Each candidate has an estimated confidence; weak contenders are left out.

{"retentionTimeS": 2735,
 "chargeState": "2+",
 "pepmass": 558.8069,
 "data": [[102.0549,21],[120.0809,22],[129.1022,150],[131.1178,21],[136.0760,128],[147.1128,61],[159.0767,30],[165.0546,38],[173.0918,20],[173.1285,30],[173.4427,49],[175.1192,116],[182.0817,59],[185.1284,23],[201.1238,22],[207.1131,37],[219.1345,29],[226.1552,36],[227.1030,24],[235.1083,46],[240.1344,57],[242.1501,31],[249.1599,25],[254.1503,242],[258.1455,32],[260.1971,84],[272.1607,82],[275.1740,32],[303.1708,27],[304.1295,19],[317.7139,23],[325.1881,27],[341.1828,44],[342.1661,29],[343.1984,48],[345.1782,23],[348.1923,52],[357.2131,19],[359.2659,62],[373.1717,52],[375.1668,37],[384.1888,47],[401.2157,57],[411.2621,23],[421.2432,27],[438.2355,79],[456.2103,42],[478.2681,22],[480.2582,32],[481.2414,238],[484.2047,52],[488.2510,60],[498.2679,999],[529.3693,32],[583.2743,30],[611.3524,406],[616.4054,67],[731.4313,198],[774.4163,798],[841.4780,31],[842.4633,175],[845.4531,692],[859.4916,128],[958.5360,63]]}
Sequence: GTIAYLPPER
Confidence in the match: 0.99
Runners-up: none in contention
Mods: none | Molecular formula: C51H81N13O15 | Precursor error: +1.6 ppm | Share of listed intensity explained: 68% | Bond coverage: 7 of 9 | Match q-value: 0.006 | From protein: Receptor-interacting serine/threonine-protein kinase 4 (RIPK4, P57078) | Position in protein: 183-192 | Precursor neutral mass: 1115.599 Da | Order not fixed by the main ion series: G1-T2, P8-E9
Peak assignments:
102.0549	Imm-E
136.0760	Imm-Y
159.0767	b2
175.1192	y1
185.1284	internal IA
207.1131	internal AY-28
227.1030	internal PE
235.1083	internal AY
254.1503	b3-18
272.1607	b3
325.1881	b4-18
343.1984	b4
348.1923	internal IAY
384.1888	y3-17
401.2157	y3
480.2582	y4-18
481.2414	y4-17
488.2510	b5-18
498.2679	y4
611.3524	y5
774.4163	y6
845.4531	y7
958.5360	y8

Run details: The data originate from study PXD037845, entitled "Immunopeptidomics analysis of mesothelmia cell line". Sample: Homo sapiens. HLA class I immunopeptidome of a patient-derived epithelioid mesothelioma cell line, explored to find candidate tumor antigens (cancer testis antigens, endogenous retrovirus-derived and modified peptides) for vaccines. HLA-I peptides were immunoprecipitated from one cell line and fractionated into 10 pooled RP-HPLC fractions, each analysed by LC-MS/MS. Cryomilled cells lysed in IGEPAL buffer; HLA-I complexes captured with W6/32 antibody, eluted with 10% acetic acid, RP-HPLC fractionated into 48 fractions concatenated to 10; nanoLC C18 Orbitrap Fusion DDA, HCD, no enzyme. Protease digestion: not performed. The data come from Orbitrap Fusion.